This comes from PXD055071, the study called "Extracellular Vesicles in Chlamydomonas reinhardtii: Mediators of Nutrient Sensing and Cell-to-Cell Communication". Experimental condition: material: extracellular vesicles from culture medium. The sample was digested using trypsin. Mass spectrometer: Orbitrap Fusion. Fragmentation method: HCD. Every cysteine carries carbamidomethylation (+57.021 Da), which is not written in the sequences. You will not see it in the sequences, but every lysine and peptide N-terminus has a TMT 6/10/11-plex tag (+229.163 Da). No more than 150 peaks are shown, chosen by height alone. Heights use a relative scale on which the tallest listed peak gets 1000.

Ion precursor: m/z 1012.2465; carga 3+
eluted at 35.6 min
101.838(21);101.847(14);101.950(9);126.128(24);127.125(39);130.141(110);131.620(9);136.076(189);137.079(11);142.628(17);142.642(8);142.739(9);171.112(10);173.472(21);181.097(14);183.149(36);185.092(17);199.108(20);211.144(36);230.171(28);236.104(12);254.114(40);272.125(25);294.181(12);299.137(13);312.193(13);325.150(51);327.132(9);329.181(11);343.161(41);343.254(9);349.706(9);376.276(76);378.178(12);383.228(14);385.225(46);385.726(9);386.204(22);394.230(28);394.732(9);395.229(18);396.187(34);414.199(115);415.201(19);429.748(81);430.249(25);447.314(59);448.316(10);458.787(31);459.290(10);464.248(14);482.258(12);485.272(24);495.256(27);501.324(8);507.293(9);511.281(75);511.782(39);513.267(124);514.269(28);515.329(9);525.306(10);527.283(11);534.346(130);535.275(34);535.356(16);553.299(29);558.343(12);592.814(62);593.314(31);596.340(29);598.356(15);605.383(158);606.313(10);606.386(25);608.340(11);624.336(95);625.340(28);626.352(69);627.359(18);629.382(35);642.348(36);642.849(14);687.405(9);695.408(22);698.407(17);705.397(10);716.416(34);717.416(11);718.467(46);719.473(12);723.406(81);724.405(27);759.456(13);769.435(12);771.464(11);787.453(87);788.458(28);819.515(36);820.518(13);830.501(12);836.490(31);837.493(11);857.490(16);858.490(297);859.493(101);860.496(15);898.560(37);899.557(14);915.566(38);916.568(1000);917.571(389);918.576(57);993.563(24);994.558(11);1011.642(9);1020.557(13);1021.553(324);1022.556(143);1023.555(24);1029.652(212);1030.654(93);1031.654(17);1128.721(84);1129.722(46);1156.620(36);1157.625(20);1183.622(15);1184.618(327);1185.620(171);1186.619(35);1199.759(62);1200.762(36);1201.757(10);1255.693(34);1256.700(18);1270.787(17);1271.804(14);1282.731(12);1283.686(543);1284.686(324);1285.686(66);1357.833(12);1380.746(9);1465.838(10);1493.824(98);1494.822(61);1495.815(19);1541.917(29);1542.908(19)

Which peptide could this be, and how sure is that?
* LGTGASAAYYVPLPSSAAVIPTIASAK	99%

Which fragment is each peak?
y1 +K = 376.276, y2 +A = 447.314, y3 +S = 534.346, y4 +A = 605.383, y5 +I = 718.467, y6 +T = 819.515, y7 +P = 916.568, y7++ = 458.787, y8 +I = 1029.652, y8++ = 515.329, y9 +V = 1128.721, y10 +A = 1199.759, y11 +A = 1270.787, y12 +S = 1357.833, y14 +PS = 1541.917, y14++ = 771.464, b1 +L = 343.254, b3 +GT = 501.324, b4 +G = 558.343, b5 +A = 629.382, b6 +S = 716.416, b7 +A = 787.453, b8 +A = 858.490, b9 +Y = 1021.553, b10 +Y = 1184.618, b11 +V = 1283.686, b12 +P = 1380.746, b13 +L = 1493.824, y7-H2O = 898.560, b6-H2O = 698.407, b7-H2O = 769.435, a7 = 759.456, a9 = 993.563, a10 = 1156.620, a11 = 1255.693, internal AV = 171.112, internal PT-H2O = 181.097, internal PL-CO = 183.149, internal PS = 185.092, internal PT = 199.108, internal PL = 211.144, internal PSS-H2O = 254.114, internal PSS = 272.125, internal IPT-H2O = 294.181, internal YY-CO = 299.137, internal IPT = 312.193, internal YY = 327.132, internal SAAV = 329.181, internal PSSA = 343.161, internal PTIA = 383.228, internal PLPS = 395.229, internal PSSAA = 414.199, internal PSSAAV = 513.267, internal PLPSSA = 553.299, immonium Y = 136.076, cleaved tag = 230.171, reporter ion = 126.128, reporter ion = 127.125, reporter ion = 130.141, immonium Y 13C = 137.079, internal PSSAA 13C = 415.201, y2 13C = 448.316, y7++ 13C = 459.290, internal PSSAAV 13C = 514.269, y4 13C = 606.386, b6 13C = 717.416, y5 13C = 719.473, b7 13C = 788.458, y6 13C = 820.518, b8 13C = 859.493, b8 13C2 = 860.496, y7-H2O 13C = 899.557, y7 13C = 917.571, y7 13C2 = 918.576, a9 13C = 994.558, b9 13C = 1022.556, b9 13C2 = 1023.555, y8 13C = 1030.654, y8 13C2 = 1031.654, y9 13C = 1129.722, a10 13C = 1157.625, b10 13C = 1185.620, b10 13C2 = 1186.619, y10 13C = 1200.762, y10 13C2 = 1201.757, a11 13C = 1256.700, b11 13C = 1284.686, b11 13C2 = 1285.686, b13 13C = 1494.822, b13 13C2 = 1495.815, y14 13C = 1542.908

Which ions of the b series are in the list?
b1, b3, b4, b5, b6, b7, b8, b9, b10, b11, b12 and b13.

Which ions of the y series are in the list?
y1, y2, y3, y4, y5, y6, y7, y8, y9, y10, y11, y12 and y14.

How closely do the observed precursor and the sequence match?
That is an error of +0.7 ppm, since the calculated m/z is 1012.2458.